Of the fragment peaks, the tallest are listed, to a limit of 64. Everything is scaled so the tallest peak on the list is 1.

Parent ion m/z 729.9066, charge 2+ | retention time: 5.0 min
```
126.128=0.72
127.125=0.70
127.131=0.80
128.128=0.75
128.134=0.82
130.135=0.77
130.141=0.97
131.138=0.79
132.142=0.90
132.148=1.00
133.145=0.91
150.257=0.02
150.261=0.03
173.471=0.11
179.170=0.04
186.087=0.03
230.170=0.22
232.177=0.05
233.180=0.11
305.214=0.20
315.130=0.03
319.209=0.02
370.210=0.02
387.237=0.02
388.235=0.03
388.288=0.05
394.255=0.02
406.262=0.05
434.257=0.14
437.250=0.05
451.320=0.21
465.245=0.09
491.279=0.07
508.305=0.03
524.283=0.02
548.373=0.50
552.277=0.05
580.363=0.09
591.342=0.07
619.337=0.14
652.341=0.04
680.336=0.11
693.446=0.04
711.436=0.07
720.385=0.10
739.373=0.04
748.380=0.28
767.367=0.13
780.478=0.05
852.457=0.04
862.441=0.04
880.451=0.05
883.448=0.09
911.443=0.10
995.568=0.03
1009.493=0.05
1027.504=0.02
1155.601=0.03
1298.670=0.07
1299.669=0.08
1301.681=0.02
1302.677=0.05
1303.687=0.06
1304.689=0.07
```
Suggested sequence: [iTRAQ8plex]-EGQEYPK[iTRAQ8plex] (confidence 90%)
Modified residues: an iTRAQ 8-plex tag on the N-terminus and an iTRAQ 8-plex tag on K7
Formula: C51[13C]14H103N15[15N]2O20
Matched intensity: 15%
Source protein: Glyoxalase I (GLO1, P50107)
Location: 170-176
Species: Saccharomyces cerevisiae
Precursor neutral mass: 1457.799 Da
Stretches of unproven order: none
Peaks accounted for:
* 305.21 = tag ion
* 406.26 = a1
* 434.26 = b1
* 451.32 = y1
* 491.28 = b2
* 548.37 = y2
* 591.34 = a3
* 619.34 = b3
* 711.44 = y3
* 720.39 = a4
* 748.38 = b4
* 883.45 = a5
* 911.44 = b5

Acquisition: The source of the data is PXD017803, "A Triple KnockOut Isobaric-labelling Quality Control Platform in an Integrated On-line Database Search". The sample comes from Saccharomyces cerevisiae. Proteins were cut into peptides with trypsin. Fragmentation by HCD.